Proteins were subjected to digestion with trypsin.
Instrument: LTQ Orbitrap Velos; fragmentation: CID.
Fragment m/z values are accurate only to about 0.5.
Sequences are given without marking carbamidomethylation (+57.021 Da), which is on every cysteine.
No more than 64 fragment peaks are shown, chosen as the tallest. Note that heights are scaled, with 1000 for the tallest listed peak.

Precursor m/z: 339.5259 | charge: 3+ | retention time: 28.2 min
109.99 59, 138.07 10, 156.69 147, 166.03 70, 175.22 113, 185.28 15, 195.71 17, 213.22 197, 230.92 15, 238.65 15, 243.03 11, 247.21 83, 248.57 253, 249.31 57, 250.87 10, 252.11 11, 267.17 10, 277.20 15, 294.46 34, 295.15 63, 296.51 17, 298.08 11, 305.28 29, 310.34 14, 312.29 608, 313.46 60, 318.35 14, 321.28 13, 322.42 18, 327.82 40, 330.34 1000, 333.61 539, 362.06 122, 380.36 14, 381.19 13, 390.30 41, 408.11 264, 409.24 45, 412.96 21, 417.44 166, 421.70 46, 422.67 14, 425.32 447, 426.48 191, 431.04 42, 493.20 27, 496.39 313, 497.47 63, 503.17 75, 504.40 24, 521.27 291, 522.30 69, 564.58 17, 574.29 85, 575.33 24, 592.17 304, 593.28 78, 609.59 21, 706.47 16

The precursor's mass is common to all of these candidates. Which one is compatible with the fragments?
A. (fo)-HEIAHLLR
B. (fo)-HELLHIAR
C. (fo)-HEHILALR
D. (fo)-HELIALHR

Option D, (fo)-HELIALHR. Matched b and y ion counts: 9 for A, 12 for B, 6 for C and 18 for D.

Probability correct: 90%
Interpreted peaks: 312.29: y2; 333.61: precursor-H2O^3; 425.32: y3; 496.39: y4; 592.17: b5; 521.27: b4; 408.11: b3; 248.57: y4^2; 213.22: y3^2; 417.44: y7-H2O^2; 156.69: y2^2; 362.06: y6^2; 175.22: y1; 574.29: b5-H2O; 593.28: b5 isotope; 166.03: b1; 522.30: b4 isotope; 497.47: y4 isotope; 109.99: immonium H; 421.70: b7^2; 409.24: b3 isotope; 390.30: b3-H2O; 305.28: y5^2; 575.33: b5-H2O isotope; 609.59: y5